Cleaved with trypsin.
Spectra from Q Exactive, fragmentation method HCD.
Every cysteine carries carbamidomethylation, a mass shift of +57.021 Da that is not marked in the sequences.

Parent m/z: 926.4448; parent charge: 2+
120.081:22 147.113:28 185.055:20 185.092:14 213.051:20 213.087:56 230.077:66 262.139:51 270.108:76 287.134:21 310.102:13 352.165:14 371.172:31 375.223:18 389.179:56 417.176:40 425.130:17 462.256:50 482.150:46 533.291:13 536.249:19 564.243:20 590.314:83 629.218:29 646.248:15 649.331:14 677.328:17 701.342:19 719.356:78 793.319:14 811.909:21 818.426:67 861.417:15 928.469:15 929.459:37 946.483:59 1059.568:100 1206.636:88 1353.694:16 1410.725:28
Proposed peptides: {"DNPN(deam)GFFLQVEGASIDK": "leaning, 75%", "another sequence or form": "doubtful, 25%"}
Annotated peaks: 120.081 imm. F | 147.113 y1 | 185.092 int(PN(deam)-CO) | 213.051 b2-NH3 | 213.087 int(PN(deam)) | 230.077 b2 | 262.139 y2 | 270.108 int(PN(deam)G) | 310.102 b3-NH3 | 352.165 int(GFF) | 375.223 y3 | 417.176 int(PN(deam)GF) | 425.130 b4-NH3 | 462.256 y4 | 482.150 b5-NH3 | 533.291 y5 | 564.243 int(PN(deam)GFF) | 590.314 y6 | 629.218 b6-NH3 | 646.248 b6 | 677.328 int(PN(deam)GFFL) | 701.342 y7-H2O | 719.356 y7 | 793.319 b7 | 811.909 y15(2+) | 818.426 y8 | 928.469 y9-H2O | 929.459 y9-NH3 | 946.483 y9 | 1059.568 y10 | 1206.636 y11 | 1353.694 y12 | 1410.725 y13